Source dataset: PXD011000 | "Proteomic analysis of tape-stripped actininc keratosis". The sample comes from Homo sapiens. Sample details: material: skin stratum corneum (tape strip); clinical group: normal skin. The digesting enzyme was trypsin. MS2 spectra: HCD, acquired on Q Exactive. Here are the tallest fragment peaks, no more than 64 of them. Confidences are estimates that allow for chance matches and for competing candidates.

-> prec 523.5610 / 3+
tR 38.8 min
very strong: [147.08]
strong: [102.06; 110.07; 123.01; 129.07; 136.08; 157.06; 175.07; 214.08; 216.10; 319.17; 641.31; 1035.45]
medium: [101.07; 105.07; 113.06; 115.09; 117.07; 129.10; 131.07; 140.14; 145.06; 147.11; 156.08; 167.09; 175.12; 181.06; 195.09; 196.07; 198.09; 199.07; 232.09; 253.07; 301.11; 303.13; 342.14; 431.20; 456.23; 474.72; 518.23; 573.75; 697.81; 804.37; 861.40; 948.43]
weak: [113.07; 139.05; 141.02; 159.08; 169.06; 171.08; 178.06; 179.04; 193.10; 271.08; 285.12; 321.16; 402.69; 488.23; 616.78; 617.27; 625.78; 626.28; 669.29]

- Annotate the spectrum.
  y1 175.12; y3 319.17; y4 456.23; y6 641.31; y6++ 321.16; y7 804.37; y7++ 402.69; y8 861.40; y8++ 431.20; y9 948.43; y9++ 474.72; y10 1035.45; y10++ 518.23; y12++ 625.78; y13++ 669.29; y14++ 697.81; b2 175.07; b3 232.09; y11-NH3++ 573.75; y12-H2O++ 616.78; y12-NH3++ 617.27; b2-H2O 157.06; b3-H2O 214.08; b4-H2O 301.11; a2 147.08; internal SG-CO 117.07; internal SG 145.06; internal HG-CO 167.09; internal HG 195.09; internal SQ-H2O 198.09; internal SQ 216.10; internal SSQ-H2O 285.12; internal SSQ 303.13; imm(Q) 101.07; imm(H) 110.07; imm(Y) 136.08; y12++ M+1 626.28

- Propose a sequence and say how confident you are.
  SSGSSQSSGYGQHGSR - 0.99

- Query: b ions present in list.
  b2 and b3.

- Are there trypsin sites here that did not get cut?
  No, none.

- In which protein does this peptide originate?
  Filaggrin-2 (FLG2, Q5D862), residues 622 to 637.